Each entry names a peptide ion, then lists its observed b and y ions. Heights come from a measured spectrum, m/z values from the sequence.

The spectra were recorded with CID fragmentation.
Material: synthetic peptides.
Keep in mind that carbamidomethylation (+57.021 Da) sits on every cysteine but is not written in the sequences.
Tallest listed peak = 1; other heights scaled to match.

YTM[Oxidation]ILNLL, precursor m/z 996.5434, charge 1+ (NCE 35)
412.15 | 0.04 b3; 525.24 | 0.06 b4; 585.40 | 0.01 y5; 638.32 | 0.16 b5; 732.43 | 0.05 y6; 752.36 | 0.14 b6; 865.45 | 1.00 b7

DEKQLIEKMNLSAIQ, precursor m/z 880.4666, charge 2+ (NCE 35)
260.16 | 0.03 y2; 331.20 | 0.01 y3; 373.17 | 0.02 b3; 418.23 | 0.05 y4; 501.23 | 0.07 b4; 531.31 | 0.03 y5; 614.31 | 0.11 b5; 615.31 | 0.05 b10²⁺;
630.36 | 0.03 y11²⁺; 645.36 | 0.08 y6; 671.86 | 0.05 b11²⁺; 694.38 | 0.04 y12²⁺; 715.37 | 0.07 b12²⁺; 727.40 | 0.25 b6; 750.89 | 0.22 b13²⁺; 758.43 | 0.31 y13²⁺;
776.40 | 0.09 y7; 807.43 | 1.00 b14²⁺; 822.95 | 0.13 y14²⁺; 856.44 | 0.15 b7; 904.49 | 0.14 y8; 984.54 | 0.10 b8; 1033.53 | 0.23 y9; 1115.58 | 0.10 b9;
1146.62 | 0.14 y10; 1229.62 | 0.09 b10; 1259.70 | 0.09 y11; 1342.70 | 0.21 b11; 1387.76 | 0.05 y12; 1429.74 | 0.07 b12; 1500.77 | 0.11 b13; 1613.86 | 0.04 b14

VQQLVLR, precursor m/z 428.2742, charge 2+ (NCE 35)
175.12 | 0.04 y1; 228.13 | 0.36 b2; 288.20 | 0.12 y2; 314.71 | 0.09 y5²⁺; 356.19 | 0.20 b3; 378.74 | 0.19 y6²⁺; 387.27 | 0.19 y3; 469.28 | 0.06 b4;
500.36 | 0.26 y4; 568.35 | 0.05 b5; 628.41 | 1.00 y5; 681.43 | 0.03 b6; 756.47 | 0.02 y6

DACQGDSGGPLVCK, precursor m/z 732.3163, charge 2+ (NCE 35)
307.14 | 0.77 y2; 347.10 | 0.16 b3; 406.21 | 0.28 y3; 475.16 | 0.09 b4; 519.30 | 0.01 y4; 532.18 | 0.07 b5; 559.27 | 0.02 y11²⁺; 616.35 | 0.20 y5;
639.28 | 0.68 y12²⁺; 647.21 | 0.14 b6; 673.37 | 0.18 y6; 674.80 | 0.09 y13²⁺; 791.26 | 0.08 b8; 817.42 | 0.28 y8; 848.28 | 0.11 b9; 932.45 | 0.14 y9;
989.47 | 0.51 y10; 1058.42 | 0.24 b11; 1117.53 | 0.23 y11; 1157.49 | 1.00 b12; 1317.52 | 0.13 b13

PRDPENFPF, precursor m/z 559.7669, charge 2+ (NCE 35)
166.09 | 0.02 y1; 254.16 | 0.03 b2; 263.14 | 0.59 y2; 355.17 | 0.02 b6²⁺; 369.19 | 0.03 b3; 410.21 | 0.13 y3; 428.70 | 0.05 b7²⁺; 477.23 | 0.27 b8²⁺;
524.25 | 0.02 y4; 595.28 | 0.05 b5; 709.33 | 0.17 b6; 750.35 | 0.03 y6; 856.39 | 1.00 b7; 865.37 | 0.25 y7; 953.45 | 0.04 b8

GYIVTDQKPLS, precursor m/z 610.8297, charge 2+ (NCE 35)
219.13 | 0.02 y2; 221.09 | 0.13 b2; 316.19 | 0.29 y3; 334.18 | 0.64 b3; 394.71 | 0.01 y7²⁺; 433.24 | 0.39 b4; 444.28 | 0.28 y4; 500.79 | 0.31 y9²⁺;
501.77 | 0.06 b9²⁺; 534.29 | 0.27 b5; 558.31 | 0.38 b10²⁺; 572.34 | 0.24 y5; 582.32 | 0.24 y10²⁺; 649.32 | 0.13 b6; 687.37 | 0.43 y6; 777.38 | 0.20 b7;
788.41 | 1.00 y7; 887.48 | 0.68 y8; 905.47 | 0.35 b8; 1000.57 | 0.08 y9; 1002.53 | 0.03 b9; 1115.61 | 0.03 b10

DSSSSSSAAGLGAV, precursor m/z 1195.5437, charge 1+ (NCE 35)
487.29 | 0.09 y6; 558.32 | 0.07 y7; 645.36 | 0.03 y8; 709.26 | 0.05 b8; 732.39 | 0.04 y9; 780.30 | 0.21 b9; 819.42 | 0.10 y10; 837.32 | 0.09 b10;
906.45 | 0.05 y11; 950.41 | 0.71 b11; 993.48 | 0.06 y12; 1007.43 | 0.25 b12; 1078.46 | 1.00 b13; 1080.52 | 0.05 y13

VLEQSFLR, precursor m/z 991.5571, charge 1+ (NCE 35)
342.20 | 0.02 b3; 435.27 | 0.06 y3; 470.26 | 0.04 b4; 522.30 | 0.09 y4; 557.29 | 0.06 b5; 650.36 | 1.00 y5; 704.36 | 0.05 b6; 779.40 | 0.06 y6;
817.45 | 0.04 b7; 892.49 | 0.03 y7

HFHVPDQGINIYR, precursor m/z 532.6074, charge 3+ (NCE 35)
175.12 | 0.05 y1; 226.14 | 0.02 y3²⁺; 261.13 | 0.03 b4²⁺; 283.16 | 0.01 y4²⁺; 285.13 | 0.10 b2; 309.66 | 0.03 b5²⁺; 338.18 | 0.18 y2; 339.70 | 0.04 y5²⁺;
367.17 | 0.29 b6²⁺; 368.21 | 0.08 y6²⁺; 422.19 | 0.13 b3; 431.20 | 0.44 b7²⁺; 432.24 | 0.08 y7²⁺; 451.27 | 0.19 y3; 459.71 | 0.57 b8²⁺; 516.26 | 0.44 b9²⁺;
521.26 | 1.00 b4; 538.28 | 0.04 y9²⁺; 565.31 | 0.87 y4; 573.28 | 0.18 b10²⁺; 587.81 | 0.18 y10²⁺; 618.31 | 0.02 b5; 629.82 | 0.10 b11²⁺; 656.34 | 0.02 y11²⁺;
678.39 | 0.16 y5; 711.35 | 0.06 b12²⁺; 729.88 | 0.06 y12²⁺; 733.34 | 0.10 b6; 735.41 | 0.56 y6; 861.40 | 0.03 b7; 863.47 | 0.29 y7; 918.42 | 0.12 b8;
978.50 | 0.10 y8; 1031.51 | 0.02 b9; 1075.55 | 0.04 y9

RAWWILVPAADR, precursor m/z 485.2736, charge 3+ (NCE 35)
175.12 | 0.01 y1; 265.14 | 0.22 y5²⁺; 314.67 | 0.04 y6²⁺; 357.20 | 0.03 b5²⁺; 361.18 | 0.02 y3; 371.22 | 0.01 y7²⁺; 414.22 | 0.15 b3; 432.22 | 0.03 y4;
463.27 | 1.00 b7²⁺; 529.27 | 0.67 y5; 600.30 | 0.01 b4; 628.34 | 0.05 y6; 713.39 | 0.03 b5; 741.43 | 0.03 y7; 826.47 | 0.09 b6; 925.54 | 0.08 b7

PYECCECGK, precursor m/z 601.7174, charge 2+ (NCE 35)
204.13 | 0.02 y2; 261.12 | 0.22 b2; 327.12 | 0.03 y5²⁺; 364.16 | 0.16 y3; 390.17 | 0.15 b3; 471.66 | 0.01 y7²⁺; 493.21 | 0.09 y4; 550.20 | 0.08 b4;
553.19 | 0.22 y8²⁺; 653.24 | 0.14 y5; 710.23 | 0.03 b5; 813.27 | 0.46 y6; 839.27 | 0.11 b6; 942.31 | 1.00 y7; 999.30 | 0.04 b7; 1056.32 | 0.05 b8;
1105.37 | 0.29 y8

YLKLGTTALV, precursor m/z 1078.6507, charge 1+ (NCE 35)
405.25 | 0.01 b3; 518.33 | 0.08 b4; 561.32 | 0.02 y6; 575.36 | 0.03 b5; 674.41 | 0.04 y7; 676.40 | 0.07 b6; 777.45 | 0.15 b7; 802.50 | 0.18 y8;
848.49 | 0.44 b8; 915.59 | 0.02 y9; 961.57 | 1.00 b9